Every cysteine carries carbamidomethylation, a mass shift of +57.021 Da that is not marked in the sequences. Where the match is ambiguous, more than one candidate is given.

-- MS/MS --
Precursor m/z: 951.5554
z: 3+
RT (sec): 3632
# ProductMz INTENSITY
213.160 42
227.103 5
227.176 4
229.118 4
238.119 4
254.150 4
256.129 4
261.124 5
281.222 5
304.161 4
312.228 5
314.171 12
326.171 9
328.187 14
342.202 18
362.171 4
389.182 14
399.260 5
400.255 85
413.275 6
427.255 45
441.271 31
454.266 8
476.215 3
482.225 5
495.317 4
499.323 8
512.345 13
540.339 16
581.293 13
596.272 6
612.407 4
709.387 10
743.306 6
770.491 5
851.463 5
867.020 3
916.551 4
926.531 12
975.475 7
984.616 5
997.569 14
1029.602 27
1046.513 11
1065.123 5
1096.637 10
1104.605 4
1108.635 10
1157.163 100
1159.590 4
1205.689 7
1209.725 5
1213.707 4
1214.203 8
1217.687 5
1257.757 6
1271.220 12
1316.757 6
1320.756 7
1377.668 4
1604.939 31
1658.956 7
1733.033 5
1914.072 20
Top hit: LVVDLPSAPEVKPGQLLVAGQELVPGVK
ID confidence: 0.99
Lower-ranked matches: none in contention
Chemical formula: C131H222N32O38; Mass error: +0.7 ppm; Bonds covered: 17 of 27; From protein: DNA-directed RNA polymerase subunit beta' (rpoC2, P73334); Location: 890-917; Order taken from the database: L1-V2, P9-E10, P13-L16, G20-E22, P25-K28
Peaks accounted for: 400.255 = y4, 499.323 = y5, 612.407 = y6, 926.531 = y9, 997.569 = y10, 1096.637 = y11, 1209.725 = y12, 1604.939 = y16, 1733.033 = y17, 867.020 = y17²⁺, 916.551 = y18²⁺, 1029.602 = y20²⁺, 1065.123 = y21²⁺, 1108.635 = y22²⁺, 1157.163 = y23²⁺, 1213.707 = y24²⁺, 1271.220 = y25²⁺, 1320.756 = y26²⁺, 213.160 = b2, 312.228 = b3, 427.255 = b4, 540.339 = b5, 399.260 = a4, 512.345 = a5, 227.103 = internal PE, 227.176 = internal LL, 229.118 = internal DL, 238.119 = internal PSA-H2O, 254.150 = internal VPG, 256.129 = internal PSA, 314.171 = internal VVD, 326.171 = internal DLP, 328.187 = internal VDL, 342.202 = internal ELV, 454.266 = internal PEVK, 482.225 = internal PSAPE, 581.293 = internal PSAPEV, 1214.203 = y24²⁺ 13C

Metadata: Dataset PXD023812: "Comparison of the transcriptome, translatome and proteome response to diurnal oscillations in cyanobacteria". Organism of origin: Synechocystis sp. PCC 6803 substr. GT-I. Experimental condition: strain: PCC 6803 substrain GT-I; material: cells; medium: BG-11; setting: turbidostat photobioreactor, artificial day-night light regime, 7% CO2. The peptides result from digestion with trypsin. Spectra were recorded on Q Exactive HF using HCD fragmentation.